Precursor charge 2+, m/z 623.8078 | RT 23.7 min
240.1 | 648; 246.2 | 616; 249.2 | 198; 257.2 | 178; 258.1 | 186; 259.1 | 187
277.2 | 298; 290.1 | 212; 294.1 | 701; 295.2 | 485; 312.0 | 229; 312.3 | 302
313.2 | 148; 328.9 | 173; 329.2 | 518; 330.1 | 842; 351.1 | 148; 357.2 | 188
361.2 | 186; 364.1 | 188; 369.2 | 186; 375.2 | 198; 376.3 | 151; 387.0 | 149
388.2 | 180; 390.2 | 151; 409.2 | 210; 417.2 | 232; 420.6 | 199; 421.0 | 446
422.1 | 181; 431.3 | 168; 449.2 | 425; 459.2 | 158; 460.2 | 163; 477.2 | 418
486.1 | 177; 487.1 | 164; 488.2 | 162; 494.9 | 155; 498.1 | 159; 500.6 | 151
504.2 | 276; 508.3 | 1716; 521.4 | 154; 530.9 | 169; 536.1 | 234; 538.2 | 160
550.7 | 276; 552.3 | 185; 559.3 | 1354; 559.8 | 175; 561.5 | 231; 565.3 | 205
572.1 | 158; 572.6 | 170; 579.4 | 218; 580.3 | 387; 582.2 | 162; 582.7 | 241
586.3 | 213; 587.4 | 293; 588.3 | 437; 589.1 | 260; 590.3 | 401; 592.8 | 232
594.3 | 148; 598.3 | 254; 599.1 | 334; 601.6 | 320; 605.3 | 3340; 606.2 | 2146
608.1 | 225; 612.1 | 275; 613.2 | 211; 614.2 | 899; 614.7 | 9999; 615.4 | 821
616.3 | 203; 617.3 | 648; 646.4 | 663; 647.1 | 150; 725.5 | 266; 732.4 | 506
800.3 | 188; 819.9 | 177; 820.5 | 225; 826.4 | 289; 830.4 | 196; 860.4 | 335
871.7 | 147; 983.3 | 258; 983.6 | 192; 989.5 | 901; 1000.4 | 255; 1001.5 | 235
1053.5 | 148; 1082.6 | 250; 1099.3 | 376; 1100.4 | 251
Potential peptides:
- EKEQDLEEVK (prob. 99%)
PTMs: none; From protein: Myosin motor domain-containing protein (AB1Y20_016479, A0AB34ID44); Protein positions: 1186-1195; Protein's organism: Prymnesium parvum; Neutral mass: 1245.601 Da; Order not fixed by the main ion series: V9-K10
Matched peaks:
| m/z | ion |
|---|---|
| 246.2 | y2 |
| 504.2 | y4 |
| 617.3 | y5 |
| 732.4 | y6 |
| 860.4 | y7 |
| 989.5 | y8 |
| 559.3 | y9 2+ |
| 240.1 | b2-H2O |
| 612.1 | b5-H2O |
| 1082.6 | b9-H2O |
| 614.7 | precursor-H2O 2+ |

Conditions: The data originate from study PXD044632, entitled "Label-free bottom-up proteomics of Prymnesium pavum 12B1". The sample material stems from Prymnesium parvum. Recorded for this sample: strain: 12B1; material: lyophilized cell pellet; extract: tryptic peptides (urea/SDS lysate). The digest was prepared with trypsin. The fragmentation method was CID, and the measurements were made on Orbitrap Fusion. Fragment m/z values are accurate only to about 0.5.